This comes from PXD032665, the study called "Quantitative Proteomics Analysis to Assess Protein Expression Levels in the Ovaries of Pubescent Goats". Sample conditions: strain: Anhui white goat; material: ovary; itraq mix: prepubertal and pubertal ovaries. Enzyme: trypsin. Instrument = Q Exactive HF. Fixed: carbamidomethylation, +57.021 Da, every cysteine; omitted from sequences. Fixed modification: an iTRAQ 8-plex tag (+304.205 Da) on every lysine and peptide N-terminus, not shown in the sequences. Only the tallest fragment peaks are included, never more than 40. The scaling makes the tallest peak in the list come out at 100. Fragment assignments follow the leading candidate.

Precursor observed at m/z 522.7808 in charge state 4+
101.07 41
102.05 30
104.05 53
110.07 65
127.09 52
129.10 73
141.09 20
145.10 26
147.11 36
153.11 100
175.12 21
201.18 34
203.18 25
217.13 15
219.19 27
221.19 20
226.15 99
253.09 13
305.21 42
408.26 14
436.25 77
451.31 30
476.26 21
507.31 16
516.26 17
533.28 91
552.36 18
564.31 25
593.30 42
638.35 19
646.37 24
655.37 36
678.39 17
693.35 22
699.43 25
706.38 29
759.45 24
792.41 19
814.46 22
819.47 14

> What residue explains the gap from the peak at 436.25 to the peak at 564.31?
The interval measures 128.06 and matches glutamine (Q), residue mass 128.06.

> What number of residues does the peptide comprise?
Peptide length = 12 residues.

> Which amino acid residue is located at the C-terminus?
K (lysine).

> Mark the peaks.
immonium Q 101.07, immonium E 102.05, immonium M 104.05, immonium H 110.07, whole tag 305.21, a1+ 408.26, b1+ 436.25, y1+ 451.31, y5++ 476.26, y2+ 552.36, b2+ 564.31, b3+ 693.35, y3+ 699.43, y4+ 814.46

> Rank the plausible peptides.
1. MQELLM[+15.9949]AHDFTK, probability 99%